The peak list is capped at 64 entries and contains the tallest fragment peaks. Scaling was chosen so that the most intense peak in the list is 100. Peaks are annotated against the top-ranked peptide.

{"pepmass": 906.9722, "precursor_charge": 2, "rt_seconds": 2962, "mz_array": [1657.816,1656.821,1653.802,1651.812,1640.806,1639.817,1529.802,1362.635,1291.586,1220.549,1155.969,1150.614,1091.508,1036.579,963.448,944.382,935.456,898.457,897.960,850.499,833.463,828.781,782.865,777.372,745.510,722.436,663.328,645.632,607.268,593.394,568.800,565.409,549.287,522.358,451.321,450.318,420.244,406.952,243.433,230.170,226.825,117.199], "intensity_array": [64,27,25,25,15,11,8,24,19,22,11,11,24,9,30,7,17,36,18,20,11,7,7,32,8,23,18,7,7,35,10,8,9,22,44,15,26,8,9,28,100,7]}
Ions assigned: 451.321 y1, 522.358 y2, 593.394 y3, 722.436 y4, 850.499 y5, 1036.579 y6, 1150.614 y7, 420.244 b1, 549.287 b2, 663.328 b3, 777.372 b4, 963.448 b5, 1091.508 b6, 1220.549 b7, 1291.586 b8, 1362.635 b9, 833.463 y5-17, 935.456 a5, 897.960 precursor-18^2, 898.457 precursor-17^2
Candidate: [TMTpro]-DENNWQEAAK[TMTpro], 0.99
PTMs: a TMTpro tag on the N-terminus and a TMTpro tag on K10; Chemical formula: C66[13C]14H123N17[15N]4O26; Theoretical neutral mass: 1811.9299 Da; Error: -0.0 ppm; Backbone bonds with an ion: 9 of 9; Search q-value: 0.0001; Observed mass: 1811.930 Da

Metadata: Enzymatic digestion was performed using trypsin. Instrument for these spectra: Orbitrap Fusion Lumos.